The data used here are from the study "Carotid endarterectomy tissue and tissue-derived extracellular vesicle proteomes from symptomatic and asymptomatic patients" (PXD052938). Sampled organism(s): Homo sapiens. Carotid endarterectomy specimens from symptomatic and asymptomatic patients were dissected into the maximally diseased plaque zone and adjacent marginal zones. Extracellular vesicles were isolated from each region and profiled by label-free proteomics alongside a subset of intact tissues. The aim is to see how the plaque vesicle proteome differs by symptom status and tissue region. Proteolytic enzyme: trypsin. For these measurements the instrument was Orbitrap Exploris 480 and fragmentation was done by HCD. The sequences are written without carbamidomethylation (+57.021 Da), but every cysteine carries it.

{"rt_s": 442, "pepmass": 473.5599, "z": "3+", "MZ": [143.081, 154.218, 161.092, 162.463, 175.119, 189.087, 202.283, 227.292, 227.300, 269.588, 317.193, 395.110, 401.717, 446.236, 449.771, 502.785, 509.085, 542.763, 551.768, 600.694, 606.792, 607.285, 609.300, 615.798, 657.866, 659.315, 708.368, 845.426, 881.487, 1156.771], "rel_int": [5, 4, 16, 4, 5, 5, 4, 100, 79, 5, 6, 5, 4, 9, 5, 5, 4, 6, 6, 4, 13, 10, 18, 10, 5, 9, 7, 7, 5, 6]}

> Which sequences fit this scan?
TSQQEHVYEAAR [99%]

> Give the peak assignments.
{"a2": 161.092, "y1": 175.119, "b2": 189.087, "y3": 317.193, "y4": 446.236, "y9-18^2": 542.763, "y9^2": 551.768, "y10-18^2": 606.792, "y10-17^2": 607.285, "y5": 609.300, "y10^2": 615.798, "y11^2": 659.315, "y6": 708.368, "y7": 845.426}

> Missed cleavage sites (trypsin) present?
None were missed.